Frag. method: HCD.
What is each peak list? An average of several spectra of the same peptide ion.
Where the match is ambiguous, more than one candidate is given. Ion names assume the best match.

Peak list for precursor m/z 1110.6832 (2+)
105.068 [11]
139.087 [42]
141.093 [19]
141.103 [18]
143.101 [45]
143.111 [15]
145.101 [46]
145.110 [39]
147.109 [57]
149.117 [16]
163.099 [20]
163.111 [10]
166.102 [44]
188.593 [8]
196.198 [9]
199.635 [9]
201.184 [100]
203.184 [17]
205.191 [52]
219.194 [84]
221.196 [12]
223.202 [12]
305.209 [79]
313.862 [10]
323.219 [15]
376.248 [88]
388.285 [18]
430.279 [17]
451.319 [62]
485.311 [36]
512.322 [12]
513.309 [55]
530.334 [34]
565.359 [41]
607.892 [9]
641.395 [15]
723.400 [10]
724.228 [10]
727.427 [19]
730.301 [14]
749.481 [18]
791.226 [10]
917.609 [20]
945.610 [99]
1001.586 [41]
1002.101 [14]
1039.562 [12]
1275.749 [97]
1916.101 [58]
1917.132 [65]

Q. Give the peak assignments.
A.
cleaved tag 305.209
b1 376.248
y1 451.319
a2 485.311
b2 513.309
y2 565.359
b9-H2O++ 727.427
y4 749.481
a3 917.609
b3 945.610
y10 1275.749

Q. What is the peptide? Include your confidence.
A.
  [iTRAQ8plex]-AHK[iTRAQ8plex]PGSATIALNK[iTRAQ8plex] [99%]

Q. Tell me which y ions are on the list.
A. y1, y2, y4 and y10.

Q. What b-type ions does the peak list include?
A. b1, b2 and b3.

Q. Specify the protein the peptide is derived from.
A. SsrA-binding protein (smpB, P0A832), residues 6 to 18.

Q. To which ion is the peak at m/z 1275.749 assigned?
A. The ion observed at m/z 1275.749 is y10. It represents the last 10 residues (PGSATIALNK), charge 1+.